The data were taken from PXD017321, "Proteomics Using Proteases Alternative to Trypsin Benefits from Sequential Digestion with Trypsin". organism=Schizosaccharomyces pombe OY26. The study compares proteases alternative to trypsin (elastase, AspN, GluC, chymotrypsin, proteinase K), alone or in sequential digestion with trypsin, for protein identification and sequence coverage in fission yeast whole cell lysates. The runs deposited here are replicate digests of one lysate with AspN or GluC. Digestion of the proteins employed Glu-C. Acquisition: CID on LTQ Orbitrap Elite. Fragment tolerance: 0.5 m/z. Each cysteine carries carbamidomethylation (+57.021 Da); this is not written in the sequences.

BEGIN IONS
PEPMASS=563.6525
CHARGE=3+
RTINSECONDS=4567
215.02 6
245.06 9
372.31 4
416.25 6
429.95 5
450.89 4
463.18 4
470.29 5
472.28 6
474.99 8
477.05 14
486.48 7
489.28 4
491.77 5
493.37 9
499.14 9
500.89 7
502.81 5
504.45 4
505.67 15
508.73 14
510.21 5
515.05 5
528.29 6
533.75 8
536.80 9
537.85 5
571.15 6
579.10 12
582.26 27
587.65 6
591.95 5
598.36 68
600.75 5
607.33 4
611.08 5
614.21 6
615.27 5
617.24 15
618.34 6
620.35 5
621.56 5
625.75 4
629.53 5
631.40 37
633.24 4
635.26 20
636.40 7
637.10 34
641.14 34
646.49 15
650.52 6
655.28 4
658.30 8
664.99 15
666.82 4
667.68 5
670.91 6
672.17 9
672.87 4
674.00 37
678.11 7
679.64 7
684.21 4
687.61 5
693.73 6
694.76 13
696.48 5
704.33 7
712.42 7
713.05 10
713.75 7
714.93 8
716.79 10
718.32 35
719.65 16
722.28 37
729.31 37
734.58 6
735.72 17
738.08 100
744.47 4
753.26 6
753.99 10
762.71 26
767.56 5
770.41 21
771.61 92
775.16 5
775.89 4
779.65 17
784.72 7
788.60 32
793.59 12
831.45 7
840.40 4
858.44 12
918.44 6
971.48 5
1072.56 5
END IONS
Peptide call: ITSDKLLSLTKAGNVE
Certainty: 0.65
Competing matches: ITSDKLLSLTKAANVD - 0.35
Ion assignments for the first candidate: b2 = 215.02 | y5 = 489.28 | b10++ = 536.80 | y6 = 617.24 | y6 isotope = 618.34 | y12++ = 637.10 | b6 = 658.30 | b13++ = 664.99 | y13++ = 694.76 | b14-H2O++ = 713.05 | y7 = 718.32 | b14++ = 722.28 | y14++ = 738.08 | b15++ or b7 = 771.61 | y15++ = 788.60 | y8 = 831.45 | b8 = 858.44 | y9 = 918.44 | b9 = 971.48 | b10 = 1072.56